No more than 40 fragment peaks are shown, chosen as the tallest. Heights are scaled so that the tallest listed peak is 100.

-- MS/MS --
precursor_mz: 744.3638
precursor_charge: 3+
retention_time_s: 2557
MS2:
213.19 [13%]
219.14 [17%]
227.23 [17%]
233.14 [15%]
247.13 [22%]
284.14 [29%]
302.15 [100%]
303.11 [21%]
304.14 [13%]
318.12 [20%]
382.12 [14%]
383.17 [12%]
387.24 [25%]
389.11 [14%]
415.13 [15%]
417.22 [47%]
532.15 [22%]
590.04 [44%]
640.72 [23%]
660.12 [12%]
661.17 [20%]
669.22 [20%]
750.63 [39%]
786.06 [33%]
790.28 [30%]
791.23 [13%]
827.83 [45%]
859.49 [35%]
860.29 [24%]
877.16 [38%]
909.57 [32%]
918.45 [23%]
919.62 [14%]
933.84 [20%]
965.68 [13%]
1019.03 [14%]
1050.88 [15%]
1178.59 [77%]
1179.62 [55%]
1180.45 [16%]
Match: MGLLVM[Oxidation]AYGTPYKEEDIER
Conf.: 99%
Other possibilities: n/a
Modifications: oxidation on M6 | Molecular formula: C98H155N23O32S2 | Mass error: +2.1 ppm | Bonds covered: 12 of 18 | Source protein: Coproporphyrin III ferrochelatase (cpfC, P32396) | Protein positions: 6-24 | Measured neutral mass: 2230.070 Da
Ion assignments: y3 = 417.22 | y4 = 532.15 | y6 = 790.28 | y7 = 918.45 | y9 = 1178.59 | y9++ = 590.04 | y10++ = 640.72 | y11++ = 669.22 | y12++ = 750.63 | y14++ = 859.49 | y16++ = 965.68 | y18++ = 1050.88 | b3 = 302.15 | b4 = 415.13 | b3-H2O = 284.14 | a4 = 387.24 | y5 or b6 = 661.17 | y13++ or b14++ = 786.06 | y6 13C = 791.23 | y7 13C = 919.62 | y9 13C = 1179.62

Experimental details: The specimen is from Bacillus subtilis subsp. subtilis NCIB 3610 = ATCC 6051 = DSM 10. Recorded for this sample: strain: NCIB 3610; material: pellicle biofilm cells; time: 32 h. The proteins were cleaved with trypsin. Fragmented by HCD. Low-resolution MS/MS; allow 0.5 m/z on fragment masses.